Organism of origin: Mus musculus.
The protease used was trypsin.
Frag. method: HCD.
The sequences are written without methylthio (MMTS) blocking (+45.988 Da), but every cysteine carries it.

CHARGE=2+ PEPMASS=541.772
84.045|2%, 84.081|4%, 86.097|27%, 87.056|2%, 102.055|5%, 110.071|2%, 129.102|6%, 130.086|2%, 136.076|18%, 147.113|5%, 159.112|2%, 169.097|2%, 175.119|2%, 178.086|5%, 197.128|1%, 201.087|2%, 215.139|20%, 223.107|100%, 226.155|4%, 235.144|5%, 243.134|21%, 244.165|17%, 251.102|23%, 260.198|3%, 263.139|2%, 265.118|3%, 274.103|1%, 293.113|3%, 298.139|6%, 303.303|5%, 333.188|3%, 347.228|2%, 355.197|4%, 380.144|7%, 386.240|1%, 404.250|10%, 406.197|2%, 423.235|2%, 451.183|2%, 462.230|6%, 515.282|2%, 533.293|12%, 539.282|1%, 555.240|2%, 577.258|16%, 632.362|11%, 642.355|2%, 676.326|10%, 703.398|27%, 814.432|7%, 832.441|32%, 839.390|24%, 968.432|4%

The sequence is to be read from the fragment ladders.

Taking the precursor at m/z 541.772 with its charge of 2+, we get a neutral mass of 1081.529 Da.

With water plus a proton (19.018) as the starting point, the y ladder from the C-terminus reads:
y1 147.113: +128.095 = K
y2 260.198: +113.085 = L/I
y3 347.228: +87.030 = S
y4 404.250: +57.022 = G
y5 533.293: +129.043 = E
y6 632.362: +99.069 = V
y7 703.398: +71.036 = A
y8 832.441: +129.043 = E
From the end of the y ladder to the whole peptide (MH+): 250.10 = tentatively S + Y, order unknown

b ions: N-terminus first, starting mass one proton (1.007):
b2 251.102: +250.095 = tentatively S + Y, order unknown
b3 380.144: +129.042 = E
b4 451.183: +71.039 = A

Together the steps give (250.095 Da)EAVEGSLK, with each open stretch written as its mass. Leu and Ile weigh the same, so both are written L.

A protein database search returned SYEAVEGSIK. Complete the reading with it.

250.095 Da is SY, whose residues add up to 250.095.
Peptide mass: 1081.529 Da (calculated).

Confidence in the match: high
Assigned peaks:
m/z 84.045: imm(E-H2O)
m/z 84.081: imm(K-NH3)
m/z 86.097: imm(L/I)
m/z 102.055: imm(E)
m/z 129.102: y1-H2O
m/z 130.086: y1-NH3
m/z 136.076: imm(Y)
m/z 147.113: y1
m/z 201.087: int(EA)
m/z 223.107: a2
m/z 251.102: b2
m/z 260.198: y2
m/z 265.118: int(YE-CO)
m/z 274.103: int(EGS)
m/z 293.113: int(YE)
m/z 347.228: y3
m/z 380.144: b3
m/z 386.240: y4-H2O
m/z 404.250: y4
m/z 451.183: b4
m/z 515.282: y5-H2O
m/z 533.293: y5
m/z 632.362: y6
m/z 703.398: y7
m/z 814.432: y8-H2O
m/z 832.441: y8